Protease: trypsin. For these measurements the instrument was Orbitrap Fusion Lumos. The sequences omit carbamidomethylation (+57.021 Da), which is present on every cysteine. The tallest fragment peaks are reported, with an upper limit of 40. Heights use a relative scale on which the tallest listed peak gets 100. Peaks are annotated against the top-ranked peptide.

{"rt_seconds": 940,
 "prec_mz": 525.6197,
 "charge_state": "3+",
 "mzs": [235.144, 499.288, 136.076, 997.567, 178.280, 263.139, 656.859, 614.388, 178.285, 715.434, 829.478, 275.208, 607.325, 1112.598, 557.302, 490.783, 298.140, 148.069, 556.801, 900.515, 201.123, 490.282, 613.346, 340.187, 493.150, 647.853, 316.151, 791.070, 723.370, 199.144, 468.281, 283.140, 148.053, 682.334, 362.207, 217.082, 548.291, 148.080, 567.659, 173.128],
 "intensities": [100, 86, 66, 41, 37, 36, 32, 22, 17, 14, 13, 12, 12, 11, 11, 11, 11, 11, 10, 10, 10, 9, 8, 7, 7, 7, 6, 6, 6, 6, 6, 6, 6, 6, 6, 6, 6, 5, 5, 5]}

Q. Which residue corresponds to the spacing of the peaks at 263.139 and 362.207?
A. The spacing of 99.068 matches valine (V), whose residue mass is 99.068.

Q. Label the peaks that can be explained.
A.
ion	m/z
imm Y	136.076
int. VT-CO	173.128
int. VV	199.144
int. VT	201.123
int. TD	217.082
a2+	235.144
b2+	263.139
y2+	275.208
int. PAN	283.140
int. VTD-H2O	298.140
int. VTD	316.151
int. PLE	340.187
b3+	362.207
int. PLEK	468.281
y9-H2O++	490.282
y9-H2O++ M+1	490.783
y9++	499.288
y10-NH3++	548.291
y10++	556.801
y10++ M+1	557.302
y11++	607.325
y5+	614.388
y12-H2O++	647.853
y12++	656.859
y6+	715.434
y7+	829.478
y8+	900.515
y9+	997.567
y10+	1112.598

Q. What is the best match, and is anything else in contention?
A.
1. YVVTDPANTPLEKK (confidence 99%)